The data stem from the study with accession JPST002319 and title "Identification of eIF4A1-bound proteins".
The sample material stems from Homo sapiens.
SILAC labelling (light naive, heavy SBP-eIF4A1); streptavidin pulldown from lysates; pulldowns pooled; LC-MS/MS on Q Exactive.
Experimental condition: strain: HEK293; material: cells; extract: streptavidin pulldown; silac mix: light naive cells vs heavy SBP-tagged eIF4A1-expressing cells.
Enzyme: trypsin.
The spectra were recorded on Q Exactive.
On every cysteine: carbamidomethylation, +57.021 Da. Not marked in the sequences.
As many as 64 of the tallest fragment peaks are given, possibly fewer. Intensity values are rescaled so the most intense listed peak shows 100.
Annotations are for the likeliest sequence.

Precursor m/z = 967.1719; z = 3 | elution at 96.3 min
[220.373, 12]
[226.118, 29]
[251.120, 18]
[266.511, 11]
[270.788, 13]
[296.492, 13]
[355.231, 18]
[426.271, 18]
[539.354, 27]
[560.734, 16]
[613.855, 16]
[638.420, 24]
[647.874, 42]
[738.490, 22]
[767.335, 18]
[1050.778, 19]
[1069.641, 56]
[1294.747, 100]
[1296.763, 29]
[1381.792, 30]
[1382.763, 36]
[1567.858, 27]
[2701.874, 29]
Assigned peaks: y3 = 355.231, y4 = 426.271, y5 = 539.354, y6 = 638.420, y10 = 1069.641, y12 = 1294.747, y12(2+) = 647.874, y13 = 1381.792, y14 = 1567.858, a2 = 251.120, int. PQ = 226.118
Interpretation: MFDK[Label:13C(6)15N(2)]QQANTIFWSPQGQFVVLAGLR[Label:13C(6)15N(4)]
Probability correct: 90%
Alternatives: n/a
Molecular formula: C121[13C]12H201N29[15N]6O35S
Precursor error: -1.1 ppm
Matched intensity: 62%
Bonds covered: 8 of 24
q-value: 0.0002
Order not fixed by the main ion series: M1-F11, P14-Q15, G16-V19, G23-R25